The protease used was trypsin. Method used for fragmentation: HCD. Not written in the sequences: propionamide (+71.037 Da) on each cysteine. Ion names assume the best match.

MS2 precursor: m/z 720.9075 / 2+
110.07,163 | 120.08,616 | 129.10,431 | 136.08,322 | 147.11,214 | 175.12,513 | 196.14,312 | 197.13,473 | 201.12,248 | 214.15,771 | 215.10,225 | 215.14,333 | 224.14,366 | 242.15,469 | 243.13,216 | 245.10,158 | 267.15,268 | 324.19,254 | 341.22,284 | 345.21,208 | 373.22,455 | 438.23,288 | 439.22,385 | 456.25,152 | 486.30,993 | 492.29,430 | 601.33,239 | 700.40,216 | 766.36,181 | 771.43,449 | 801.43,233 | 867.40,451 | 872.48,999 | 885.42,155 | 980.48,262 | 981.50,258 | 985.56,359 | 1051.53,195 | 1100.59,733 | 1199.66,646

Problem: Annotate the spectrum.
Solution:
* 175.12 = y_1 +R
* 373.22 = y_3 +PT
* 486.30 = y_4 +I
* 601.33 = y_5 +D
* 700.40 = y_6 +V
* 771.43 = y_7 +A
* 872.48 = y_8 +T
* 985.56 = y_9 +I
* 1100.59 = y_10 +D
* 1199.66 = y_11 +V
* 242.15 = b_2 +QL
* 341.22 = b_3 +V
* 456.25 = b_4 +D
* 224.14 = b_2-H2O
* 324.19 = b_3-NH3
* 438.23 = b_4-H2O
* 439.22 = b_4-NH3
* 214.15 = a_2
* 197.13 = internal IT-H2O
* 215.10 = internal VD
* 215.14 = internal IT

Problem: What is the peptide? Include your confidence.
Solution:
1. QLVDITAVDIPTR	99%

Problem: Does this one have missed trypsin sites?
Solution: No, none.

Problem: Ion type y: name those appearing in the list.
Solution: y1, y3, y4, y5, y6, y7, y8, y9, y10 and y11.

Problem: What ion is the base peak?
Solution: The peak at m/z 872.48 comes from y_8, that is, the last 8 residues (TAVDIPTR), charge 1+.